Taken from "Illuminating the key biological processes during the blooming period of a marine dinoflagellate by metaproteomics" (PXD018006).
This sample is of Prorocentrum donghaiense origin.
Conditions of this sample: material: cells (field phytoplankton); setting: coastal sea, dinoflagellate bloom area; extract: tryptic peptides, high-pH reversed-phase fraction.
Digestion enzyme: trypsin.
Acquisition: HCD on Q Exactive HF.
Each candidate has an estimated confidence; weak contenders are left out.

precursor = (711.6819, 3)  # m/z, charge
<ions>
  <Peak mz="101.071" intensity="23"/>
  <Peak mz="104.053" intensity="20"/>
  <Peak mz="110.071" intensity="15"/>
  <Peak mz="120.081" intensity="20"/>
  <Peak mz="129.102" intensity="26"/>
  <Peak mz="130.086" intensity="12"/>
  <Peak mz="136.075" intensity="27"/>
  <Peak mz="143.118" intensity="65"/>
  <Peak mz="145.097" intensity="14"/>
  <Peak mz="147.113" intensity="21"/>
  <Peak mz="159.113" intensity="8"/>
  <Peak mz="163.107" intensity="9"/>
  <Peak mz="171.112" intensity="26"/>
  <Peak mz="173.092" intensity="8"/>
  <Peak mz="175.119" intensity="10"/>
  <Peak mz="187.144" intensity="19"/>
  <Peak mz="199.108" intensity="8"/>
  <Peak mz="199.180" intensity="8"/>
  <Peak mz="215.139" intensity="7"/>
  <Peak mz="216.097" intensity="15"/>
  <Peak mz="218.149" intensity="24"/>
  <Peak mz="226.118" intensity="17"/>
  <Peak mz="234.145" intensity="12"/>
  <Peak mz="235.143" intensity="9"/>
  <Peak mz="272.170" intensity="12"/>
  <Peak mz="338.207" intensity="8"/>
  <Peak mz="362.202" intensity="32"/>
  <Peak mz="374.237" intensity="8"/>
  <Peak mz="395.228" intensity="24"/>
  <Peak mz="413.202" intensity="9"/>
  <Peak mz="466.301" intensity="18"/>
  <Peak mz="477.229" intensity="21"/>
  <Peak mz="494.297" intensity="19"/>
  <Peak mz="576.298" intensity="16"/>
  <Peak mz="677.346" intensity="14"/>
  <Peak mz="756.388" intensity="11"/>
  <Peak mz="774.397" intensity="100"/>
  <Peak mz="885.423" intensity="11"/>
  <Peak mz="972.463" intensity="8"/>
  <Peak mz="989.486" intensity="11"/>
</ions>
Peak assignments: y1 +K 147.113; y2 +S 234.145; y4 +GA 362.202; y5 +D 477.229; y6 +V 576.298; y7 +T 677.346; y8 +P 774.397; y10 +SQ 989.486; b2 +GL 171.112; b9 972.463; y1-H2O 129.102; y1-NH3 130.086; y4-NH3 2+ 173.092; y8-H2O 756.388; y9-NH3 885.423; a2 143.118; int(TI-CO) 187.144; int(PT) 199.108; int(TI) 215.139; int(SQ) 216.097; int(QP) 226.118; int(PTVD) 413.202; imm(Q) 101.071; imm(M) 104.053; imm(H) 110.071
Best match: GLMTTIHAM[+15.9949]TASQPTVDGASK (70%); else GLM[+15.9949]TTIHAMTASQPTVDGASK (30%)
The fragments leave the site open.
Measured neutral mass: 2132.024 Da